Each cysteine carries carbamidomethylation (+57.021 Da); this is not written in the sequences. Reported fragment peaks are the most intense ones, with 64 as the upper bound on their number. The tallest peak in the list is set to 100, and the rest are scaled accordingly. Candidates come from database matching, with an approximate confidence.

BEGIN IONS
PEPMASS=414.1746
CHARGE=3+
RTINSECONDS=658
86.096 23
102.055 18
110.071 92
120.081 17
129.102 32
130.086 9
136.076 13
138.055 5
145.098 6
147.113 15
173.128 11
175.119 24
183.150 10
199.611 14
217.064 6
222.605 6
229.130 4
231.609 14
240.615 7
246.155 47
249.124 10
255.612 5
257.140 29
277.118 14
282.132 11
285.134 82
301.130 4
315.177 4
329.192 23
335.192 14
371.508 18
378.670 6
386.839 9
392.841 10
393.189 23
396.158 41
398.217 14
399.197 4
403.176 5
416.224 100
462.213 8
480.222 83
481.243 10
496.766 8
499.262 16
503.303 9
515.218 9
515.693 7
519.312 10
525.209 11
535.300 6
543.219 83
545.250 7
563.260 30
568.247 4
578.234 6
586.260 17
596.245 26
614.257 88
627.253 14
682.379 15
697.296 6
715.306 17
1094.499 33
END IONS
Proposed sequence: HFEEAM(ox)SM(ox)AR
Confidence in the match: 0.99
Modifications: oxidation on M6 and oxidation on M8
Molecular formula: C50H77N15O18S2
Precursor mass error: +0.6 ppm
Explained intensity: 67%
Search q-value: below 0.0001
Protein match: CDC48 protein (SMACR_00109, A0A8S8ZNS3)
Location: 758-767
Species: Sordaria macrospora
Assignments: {"175.119": "y(1)", "246.155": "y(2)", "393.189": "y(3)", "480.222": "y(4)", "240.615": "y(4) 2+", "627.253": "y(5)", "285.134": "b(2)", "543.219": "b(4)", "614.257": "b(5)", "229.130": "y(2)-NH3", "329.192": "y(3)-CH4SO", "416.224": "y(4)-CH4SO", "462.213": "y(4)-H2O", "231.609": "y(4)-H2O 2+", "563.260": "y(5)-CH4SO", "525.209": "b(4)-H2O", "596.245": "b(5)-H2O", "697.296": "b(6)-CH4SO", "257.140": "a(2)", "586.260": "a(5)", "392.841": "prec-CH4SO 3+", "249.124": "int FE-CO", "277.118": "int FE", "102.055": "imm(E)", "110.071": "imm(H)", "120.081": "imm(F)"}

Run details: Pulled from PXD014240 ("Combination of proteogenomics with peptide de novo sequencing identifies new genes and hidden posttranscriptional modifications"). The biological source of the sample is Sordaria macrospora. Protein cleavage by trypsin.